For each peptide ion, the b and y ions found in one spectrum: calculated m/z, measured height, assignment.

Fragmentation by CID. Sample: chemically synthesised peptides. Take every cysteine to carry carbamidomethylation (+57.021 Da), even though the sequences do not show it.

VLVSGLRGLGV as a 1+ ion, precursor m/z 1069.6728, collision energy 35
456.282:0.02 "b5"
501.314:0.02 "y5"
569.366:0.04 "b6"
614.398:0.01 "y6"
671.420:0.04 "y7"
725.467:0.31 "b7"
758.452:0.04 "y8"
782.488:0.03 "b8"
857.520:0.03 "y9"
895.572:0.04 "b9"
952.594:0.12 "b10"
970.604:1.00 "y10"

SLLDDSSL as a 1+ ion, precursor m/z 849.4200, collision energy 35
306.166:0.04 "y3"
314.207:0.07 "b3"
421.193:0.05 "y4"
429.234:0.16 "b4"
536.220:0.22 "y5"
544.261:0.43 "b5"
631.293:0.92 "b6"
649.304:0.59 "y6"
718.325:1.00 "b7"
762.388:0.05 "y7"

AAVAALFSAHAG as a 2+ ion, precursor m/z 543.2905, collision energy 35
242.150:0.11 "b3"
284.135:0.23 "y3"
313.187:0.15 "b4"
355.172:0.34 "y4"
384.224:0.27 "b5"
422.719:0.04 "y9(2+)"
442.204:1.00 "y5"
470.256:0.44 "b10(2+)"
472.253:0.23 "y10(2+)"
497.308:0.94 "b6"
505.775:0.70 "b11(2+)"
507.772:0.13 "y11(2+)"
589.273:0.89 "y6"
644.377:0.76 "b7"
702.357:0.49 "y7"
731.409:0.28 "b8"
773.394:0.38 "y8"
802.446:0.14 "b9"
844.431:0.31 "y9"
939.505:0.28 "b10"
943.500:0.06 "y10"

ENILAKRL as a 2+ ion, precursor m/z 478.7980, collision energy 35
244.093:0.05 "b2"
288.203:0.03 "y2"
300.713:0.01 "y5(2+)"
357.177:0.06 "b3"
413.251:0.14 "b7(2+)"
414.277:0.07 "y7(2+)"
416.298:0.05 "y3"
470.261:1.00 "b4"
487.335:0.10 "y4"
600.419:0.14 "y5"
713.503:0.04 "y6"

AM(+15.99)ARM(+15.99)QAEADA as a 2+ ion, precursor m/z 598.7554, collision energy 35
205.082:0.02 "y2"
219.080:0.01 "b2"
276.119:0.04 "y3"
361.160:0.01 "b6(2+)"
396.678:0.01 "b7(2+)"
405.162:0.04 "y4"
446.218:0.01 "b4"
454.201:0.01 "y8(2+)"
461.199:0.19 "b8(2+)"
476.199:0.03 "y5"
496.718:0.42 "b9(2+)"
554.232:1.00 "b10(2+)"
563.237:0.02 "y10(2+)"
721.312:0.05 "b6"
792.349:0.16 "b7"
921.392:0.18 "b8"
978.431:0.04 "y9"
992.429:0.06 "b9"

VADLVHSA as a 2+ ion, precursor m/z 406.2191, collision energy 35
171.113:0.32 "b2"
177.087:0.02 "y2"
286.140:0.12 "b3"
314.146:0.11 "y3"
356.685:0.05 "y7(2+)"
361.695:0.09 "b7(2+)"
399.224:0.10 "b4"
413.214:0.13 "y4"
498.292:0.06 "b5"
526.298:0.11 "y5"
635.351:0.03 "b6"
641.325:1.00 "y6"
712.362:0.14 "y7"

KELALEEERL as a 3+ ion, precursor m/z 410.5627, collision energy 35
129.576:0.06 "b2(2+)"
132.102:0.05 "y1"
258.145:0.02 "b2"
273.648:0.24 "y4(2+)"
278.179:0.27 "b5(2+)"
288.203:0.14 "y2"
338.169:0.35 "y5(2+)"
342.700:0.82 "b6(2+)"
371.229:0.12 "b3"
394.711:0.16 "y6(2+)"
417.246:0.36 "y3"
430.230:0.03 "y7(2+)"
442.266:0.66 "b4"
471.743:0.08 "b8(2+)"
486.772:0.01 "y8(2+)"
546.288:1.00 "y4"
549.793:0.31 "b9(2+)"
551.293:0.02 "y9(2+)"
555.350:0.72 "b5"
675.331:0.22 "y5"
684.393:0.23 "b6"
813.435:0.01 "b7"

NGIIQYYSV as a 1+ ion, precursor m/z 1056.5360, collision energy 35
368.182:0.04 "y3"
398.240:0.10 "b4"
526.298:0.14 "b5"
531.245:0.13 "y4"
659.304:0.29 "y5"
689.362:0.45 "b6"
772.388:0.27 "y6"
852.425:1.00 "b7"
885.472:0.04 "y7"
939.457:0.98 "b8"
942.493:0.04 "y8"

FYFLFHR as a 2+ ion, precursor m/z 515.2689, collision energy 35
175.119:0.04 "y1"
311.139:0.28 "b2"
312.178:0.13 "y2"
360.203:0.21 "y5(2+)"
441.735:0.15 "y6(2+)"
458.207:0.21 "b3"
459.246:0.44 "y3"
571.292:0.05 "b4"
572.330:0.35 "y4"
718.360:0.03 "b5"
719.399:1.00 "y5"
855.419:0.07 "b6"
882.462:0.04 "y6"

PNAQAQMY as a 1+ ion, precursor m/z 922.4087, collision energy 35
283.140:0.06 "b3"
411.199:0.29 "b4"
441.180:0.05 "y3"
482.236:0.27 "b5"
610.294:0.46 "b6"
640.276:0.04 "y5"
711.313:0.09 "y6"
741.335:1.00 "b7"
825.356:0.02 "y7"

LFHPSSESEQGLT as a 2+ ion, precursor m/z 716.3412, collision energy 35
398.219:0.03 "b3"
418.230:0.02 "y4"
571.759:0.02 "b10(2+)"
582.303:0.02 "b5"
586.265:0.01 "y11(2+)"
600.270:0.16 "b11(2+)"
634.304:0.05 "y6"
656.812:1.00 "b12(2+)"
798.378:0.04 "b7"
885.410:0.02 "b8"
1014.453:0.06 "b9"
1034.464:0.03 "y10"
1142.511:0.09 "b10"
1199.533:0.06 "b11"

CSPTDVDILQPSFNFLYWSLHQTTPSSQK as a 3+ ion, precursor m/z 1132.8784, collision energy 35
446.170:0.03 "b4"
507.254:0.03 "y9(2+)"
546.288:0.12 "y5"
561.197:0.04 "b5"
563.796:0.01 "y10(2+)"
647.336:0.04 "y6"
660.266:0.09 "b6"
700.352:0.01 "y12(2+)"
748.384:0.05 "y7"
775.293:0.08 "b7"
781.884:0.03 "y13(2+)"
838.426:0.03 "y14(2+)"
876.442:0.04 "y8"
888.377:0.15 "b8"
968.981:0.05 "y16(2+)"
1001.461:0.23 "b9"
1013.501:0.13 "y9"
1042.515:0.06 "y17(2+)"
1134.558:0.03 "y19(2+)"
1198.587:0.62 "y20(2+)"
1213.617:0.13 "y11"
1226.572:0.03 "b11"
1255.129:1.00 "y21(2+)"
1311.671:0.33 "y22(2+)"
1313.604:0.01 "b12"
1325.126:0.03 "b22(2+)"
1369.185:0.91 "y23(2+)"
1375.650:0.03 "b23(2+)"
1399.696:0.14 "y12"
1418.719:0.32 "y24(2+)"
1460.673:0.03 "b13"
1476.232:0.05 "y25(2+)"
1518.216:0.03 "b26(2+)"
1526.756:0.06 "y26(2+)"
1562.760:0.12 "y13"
1575.283:0.24 "y27(2+)"
1625.761:0.03 "b28(2+)"
1675.844:0.04 "y14"